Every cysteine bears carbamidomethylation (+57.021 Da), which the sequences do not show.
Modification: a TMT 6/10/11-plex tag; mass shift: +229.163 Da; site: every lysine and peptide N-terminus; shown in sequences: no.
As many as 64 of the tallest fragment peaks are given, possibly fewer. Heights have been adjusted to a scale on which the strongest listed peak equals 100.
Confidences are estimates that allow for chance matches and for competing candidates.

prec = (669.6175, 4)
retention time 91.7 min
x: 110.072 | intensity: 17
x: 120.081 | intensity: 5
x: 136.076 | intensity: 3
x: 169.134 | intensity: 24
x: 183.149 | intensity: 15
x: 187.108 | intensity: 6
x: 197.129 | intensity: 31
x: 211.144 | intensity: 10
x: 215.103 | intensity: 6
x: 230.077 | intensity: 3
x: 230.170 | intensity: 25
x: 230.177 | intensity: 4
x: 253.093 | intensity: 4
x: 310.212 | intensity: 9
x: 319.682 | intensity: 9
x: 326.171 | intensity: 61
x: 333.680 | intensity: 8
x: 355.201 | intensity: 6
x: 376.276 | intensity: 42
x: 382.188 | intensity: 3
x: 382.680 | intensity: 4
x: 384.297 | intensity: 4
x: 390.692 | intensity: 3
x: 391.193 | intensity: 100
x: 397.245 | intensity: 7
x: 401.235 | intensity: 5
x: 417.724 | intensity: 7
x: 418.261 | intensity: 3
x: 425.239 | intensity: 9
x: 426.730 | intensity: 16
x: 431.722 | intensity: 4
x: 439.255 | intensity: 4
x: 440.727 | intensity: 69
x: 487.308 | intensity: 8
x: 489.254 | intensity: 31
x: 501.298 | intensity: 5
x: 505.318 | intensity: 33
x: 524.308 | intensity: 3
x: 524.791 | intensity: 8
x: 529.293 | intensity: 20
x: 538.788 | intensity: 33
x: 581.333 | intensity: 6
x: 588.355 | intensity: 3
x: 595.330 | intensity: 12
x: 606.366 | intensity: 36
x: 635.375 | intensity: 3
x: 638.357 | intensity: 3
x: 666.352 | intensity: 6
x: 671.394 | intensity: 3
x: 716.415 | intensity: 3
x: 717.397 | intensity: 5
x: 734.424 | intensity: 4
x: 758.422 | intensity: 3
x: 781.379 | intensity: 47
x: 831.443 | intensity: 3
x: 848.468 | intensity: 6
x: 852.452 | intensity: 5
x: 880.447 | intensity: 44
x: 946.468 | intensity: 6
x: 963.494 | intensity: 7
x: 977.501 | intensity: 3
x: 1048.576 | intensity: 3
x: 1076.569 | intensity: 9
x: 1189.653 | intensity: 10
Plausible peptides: {"GNQHDVPVIPLDVVDNQTEK": 0.99}
Elemental formula: C111[13C]8H193N29[15N]2O38
Precursor mass error: +2.9 ppm
Cleavages seen: 14 of 19
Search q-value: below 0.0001
Taxon: Homo sapiens
Fragment assignments: {"immonium H": 110.072, "internal-VP-CO": 169.134, "internal-IP-CO": 183.149, "internal-DV-CO": 187.108, "internal-VP": 197.129, "internal-IP": 211.144, "internal-DV": 215.103, "internal-DN": 230.077, "whole tag": 230.170, "internal-HD": 253.093, "internal-PVI": 310.212, "internal-PLD": 326.171, "b4^2+": 333.680, "y1": 376.276, "b5-H2O^2+": 382.188, "b5-NH3^2+": 382.680, "b5^2+": 391.193, "b2": 401.235, "internal-PLDV": 425.239, "b6-H2O^2+": 431.722, "internal-IPLD": 439.255, "b6^2+": 440.727, "y2-H2O": 487.308, "b7^2+": 489.254, "a3": 501.298, "y2": 505.318, "internal-PLDVV": 524.308, "b3": 529.293, "b8^2+": 538.788, "y3-H2O": 588.355, "b9^2+": 595.330, "y3": 606.366, "internal-PVIPLD": 635.375, "a4": 638.357, "b4": 666.352, "y4-H2O": 716.415, "y4-NH3": 717.397, "y4": 734.424, "b5": 781.379, "y5-NH3": 831.443, "y5": 848.468, "a6": 852.452, "b6": 880.447, "y6-NH3": 946.468, "y6": 963.494, "b7": 977.501, "a8": 1048.576, "b8": 1076.569, "b9": 1189.653}

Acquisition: The material is from Homo sapiens. The sample: run type: fraction series; material: cells; fraction: 3. Digestion enzyme: trypsin. These are HCD spectra acquired on Q Exactive HF.